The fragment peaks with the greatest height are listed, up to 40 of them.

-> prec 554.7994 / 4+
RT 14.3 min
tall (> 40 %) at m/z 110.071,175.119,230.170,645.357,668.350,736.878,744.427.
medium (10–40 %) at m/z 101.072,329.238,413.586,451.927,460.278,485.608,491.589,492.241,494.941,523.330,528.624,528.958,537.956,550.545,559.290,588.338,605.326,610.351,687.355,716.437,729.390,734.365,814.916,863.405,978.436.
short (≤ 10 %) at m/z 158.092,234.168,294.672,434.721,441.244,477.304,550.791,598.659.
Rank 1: (+229.16)-VMQGVHK(+229.16)DEEISTER
Confidence: 99%
Formula: C88[13C]8H160N24[15N]2O31S
Precursor mass error: +0.6 ppm
Intensity explained: 85%
Bonds covered: 12 of 14
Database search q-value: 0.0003
Source protein: Cordon-bleu WH2 repeat protein like 1 (COBLL1, A0A8V1A8V7)
Protein's organism: Gallus gallus
Order not shown by the fragments: S12-E14
Ion assignments: immonium Q = 101.07, immonium H = 110.07, y1-NH3 = 158.09, y1 = 175.12, intact tag = 230.17, b1 = 329.24, b7^3 = 413.59, b6^2 = 441.24, b8^3 = 451.93, b2 = 460.28, y10^3 = 491.59, y4 = 492.24, b9^3 = 494.94, b10^3 = 537.96, prec-NH3^4 = 550.55, prec-NH3^4+i = 550.79, b3 = 588.34, y5 = 605.33, int(HK(+229.16)D) = 610.35, b4 = 645.36, y9^2 = 668.35, y6 = 734.37, y10^2 = 736.88, b5 = 744.43, y12^2 = 814.92, y7 = 863.41, y8 = 978.44

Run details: organism=Gallus gallus. Sample conditions: strain: specific-pathogen-free chicken; material: bursa of Fabricius; fraction: 5. Enzymatic digestion was performed using trypsin. The spectra come from Q Exactive Plus, and fragmentation was by HCD.